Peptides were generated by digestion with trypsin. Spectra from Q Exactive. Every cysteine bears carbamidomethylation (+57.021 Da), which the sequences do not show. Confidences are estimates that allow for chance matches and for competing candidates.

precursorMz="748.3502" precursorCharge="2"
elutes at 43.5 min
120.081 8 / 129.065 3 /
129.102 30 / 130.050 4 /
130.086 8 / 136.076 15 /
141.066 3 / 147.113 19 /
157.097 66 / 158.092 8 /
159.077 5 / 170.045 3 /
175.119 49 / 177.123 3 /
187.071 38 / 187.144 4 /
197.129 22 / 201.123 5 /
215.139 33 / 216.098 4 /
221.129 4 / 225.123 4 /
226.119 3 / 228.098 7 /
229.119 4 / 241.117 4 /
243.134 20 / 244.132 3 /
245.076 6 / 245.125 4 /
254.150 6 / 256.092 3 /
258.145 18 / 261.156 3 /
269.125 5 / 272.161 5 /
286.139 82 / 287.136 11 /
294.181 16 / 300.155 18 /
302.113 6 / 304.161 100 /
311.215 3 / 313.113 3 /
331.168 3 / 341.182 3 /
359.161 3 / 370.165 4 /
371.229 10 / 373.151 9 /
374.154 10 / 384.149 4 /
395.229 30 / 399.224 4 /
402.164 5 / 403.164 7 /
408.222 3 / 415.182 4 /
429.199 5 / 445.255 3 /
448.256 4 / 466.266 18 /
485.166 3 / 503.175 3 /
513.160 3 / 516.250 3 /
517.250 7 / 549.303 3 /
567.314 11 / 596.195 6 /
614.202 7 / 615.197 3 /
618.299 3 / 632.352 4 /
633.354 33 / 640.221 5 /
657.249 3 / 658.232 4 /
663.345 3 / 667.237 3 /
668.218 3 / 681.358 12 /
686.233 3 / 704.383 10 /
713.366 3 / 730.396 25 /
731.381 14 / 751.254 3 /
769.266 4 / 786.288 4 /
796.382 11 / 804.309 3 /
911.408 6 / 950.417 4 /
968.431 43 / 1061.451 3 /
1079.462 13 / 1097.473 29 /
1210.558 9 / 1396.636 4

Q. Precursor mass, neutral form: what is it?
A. Computed: 1494.686 Da. Method: (m/z − 1.00728) × 2.

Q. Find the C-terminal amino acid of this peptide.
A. K, lysine.

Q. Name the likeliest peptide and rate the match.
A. VGEIEGDDNTATFK (0.99)

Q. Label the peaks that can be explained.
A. 286.139: b3, 157.097: b2, 968.431: y9, 187.071: internal GE, 215.139: internal EI-CO, 395.229: y3, 129.102: a2, 1097.473: y10, 243.134: internal EI, 147.113: y1, 300.155: internal GEI, 258.145: a3, 466.266: y4, 294.181: y2, 1079.462: y10-H2O, 681.358: y6, 796.382: y7, 287.136: internal NTA, 567.314: y5, 371.229: a4, 1210.558: y11, 130.086: y1-NH3, 120.081: F immonium, 911.408: y8, 159.077: internal GE-CO, 402.164: internal DNTA, 269.125: internal NTA-H2O, 429.199: internal GEIE, 216.098: internal NT, 448.256: y4-H2O, 950.417: y9-H2O, 399.224: b4, 225.123: internal EI-H2O, 415.182: internal IEGD, 663.345: y6-H2O, 549.303: y5-H2O

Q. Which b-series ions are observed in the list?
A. b2, b3 and b4.

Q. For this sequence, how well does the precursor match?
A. The calculated m/z equals 748.3492; accordingly, the error equals +1.4 ppm.

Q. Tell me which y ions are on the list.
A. y1, y2, y3, y4, y5, y6, y7, y8, y9, y10 and y11.